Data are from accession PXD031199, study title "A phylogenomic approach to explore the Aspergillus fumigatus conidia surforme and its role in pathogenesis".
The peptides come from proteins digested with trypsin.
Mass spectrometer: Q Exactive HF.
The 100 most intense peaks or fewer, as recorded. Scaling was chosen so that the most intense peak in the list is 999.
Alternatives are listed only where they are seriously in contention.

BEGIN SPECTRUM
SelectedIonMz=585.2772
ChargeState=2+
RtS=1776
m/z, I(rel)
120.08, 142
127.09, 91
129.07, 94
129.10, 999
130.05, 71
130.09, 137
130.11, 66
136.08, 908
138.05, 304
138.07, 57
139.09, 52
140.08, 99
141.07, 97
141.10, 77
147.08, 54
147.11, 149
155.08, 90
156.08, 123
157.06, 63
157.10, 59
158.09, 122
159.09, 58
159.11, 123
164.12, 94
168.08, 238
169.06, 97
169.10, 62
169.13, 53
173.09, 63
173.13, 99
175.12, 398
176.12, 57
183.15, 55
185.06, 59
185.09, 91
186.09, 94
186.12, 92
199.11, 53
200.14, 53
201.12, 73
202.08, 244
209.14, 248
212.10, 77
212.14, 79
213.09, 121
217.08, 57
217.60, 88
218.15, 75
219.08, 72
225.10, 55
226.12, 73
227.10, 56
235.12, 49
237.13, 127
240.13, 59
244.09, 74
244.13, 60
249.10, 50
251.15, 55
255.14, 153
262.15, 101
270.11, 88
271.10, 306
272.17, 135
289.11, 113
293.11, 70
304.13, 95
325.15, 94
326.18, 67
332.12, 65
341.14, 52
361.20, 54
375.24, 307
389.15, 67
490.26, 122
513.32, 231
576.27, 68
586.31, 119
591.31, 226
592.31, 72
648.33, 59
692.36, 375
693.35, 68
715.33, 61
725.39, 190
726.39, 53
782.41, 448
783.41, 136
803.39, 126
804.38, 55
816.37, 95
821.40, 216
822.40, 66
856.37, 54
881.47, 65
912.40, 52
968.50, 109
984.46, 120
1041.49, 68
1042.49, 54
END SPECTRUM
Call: QGYETTDLSR
Probability correct: 99%
Other contenders: n/a
Chemical formula: C48H76N14O20 | Monoisotopic mass: 1168.5360 Da | Matched intensity: 31% | Bond coverage: 9 of 9 | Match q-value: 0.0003 | Residues whose order the peaks leave open: none
Peak assignments: 175.12 (y1), 262.15 (y2), 375.24 (y3), 490.26 (y4), 591.31 (y5), 692.36 (y6), 821.40 (y7), 984.46 (y8), 1041.49 (y9), 186.09 (b2), 803.39 (y7-H2O), 804.38 (y7-NH3), 168.08 (b2-H2O), 169.06 (b2-NH3), 332.12 (b3-NH3), 158.09 (a2), 576.27 (prec-H2O^2), 136.08 (immonium Y), 176.12 (y1 M+1), 693.35 (y6 M+1), 822.40 (y7 M+1), 1042.49 (y9 M+1)